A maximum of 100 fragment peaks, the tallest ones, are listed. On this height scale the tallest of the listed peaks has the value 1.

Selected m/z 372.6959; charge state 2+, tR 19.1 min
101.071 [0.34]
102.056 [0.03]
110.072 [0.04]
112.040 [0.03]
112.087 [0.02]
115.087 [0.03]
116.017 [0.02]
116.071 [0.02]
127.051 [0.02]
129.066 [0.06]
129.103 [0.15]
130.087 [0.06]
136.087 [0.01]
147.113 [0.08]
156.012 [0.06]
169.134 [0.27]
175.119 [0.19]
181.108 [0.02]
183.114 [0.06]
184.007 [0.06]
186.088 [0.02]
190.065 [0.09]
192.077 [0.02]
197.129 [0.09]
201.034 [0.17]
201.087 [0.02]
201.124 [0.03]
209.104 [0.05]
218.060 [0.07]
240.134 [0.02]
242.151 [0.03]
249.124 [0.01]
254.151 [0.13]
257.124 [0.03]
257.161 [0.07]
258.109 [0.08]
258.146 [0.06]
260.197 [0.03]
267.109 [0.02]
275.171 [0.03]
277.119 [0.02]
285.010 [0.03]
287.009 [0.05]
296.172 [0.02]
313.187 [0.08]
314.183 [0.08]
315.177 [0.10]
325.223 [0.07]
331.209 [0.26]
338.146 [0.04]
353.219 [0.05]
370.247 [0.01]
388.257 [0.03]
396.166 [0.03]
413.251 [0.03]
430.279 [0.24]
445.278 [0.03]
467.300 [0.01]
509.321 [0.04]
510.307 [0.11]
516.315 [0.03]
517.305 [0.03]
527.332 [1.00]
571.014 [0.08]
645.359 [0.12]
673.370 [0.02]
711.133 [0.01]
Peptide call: GC[Carbamidomethyl]PVGVR - 99%
Modifications: carbamidomethylation on C2 | Formula: C30H53N11O9S | Theoretical neutral mass: 743.3748 Da | Bonds covered: 4 of 6 | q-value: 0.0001 | Neutral mass: 743.377 Da
Identified fragments: 175.119 [y1], 331.209 [y3], 430.279 [y4], 527.332 [y5], 218.060 [b2], 257.161 [y2-NH3], 314.183 [y3-NH3], 413.251 [y4-NH3], 510.307 [y5-NH3], 190.065 [a2], 169.134 [internal PV-CO], 197.129 [internal PV], 254.151 [internal PVG], 353.219 [internal PVGV], 112.087 [immonium R-NH3]

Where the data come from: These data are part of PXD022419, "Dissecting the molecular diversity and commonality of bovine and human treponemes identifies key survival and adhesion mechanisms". Sample details: material: cell pellet. Digest: trypsin. The experiment used Q Exactive as its mass spectrometer.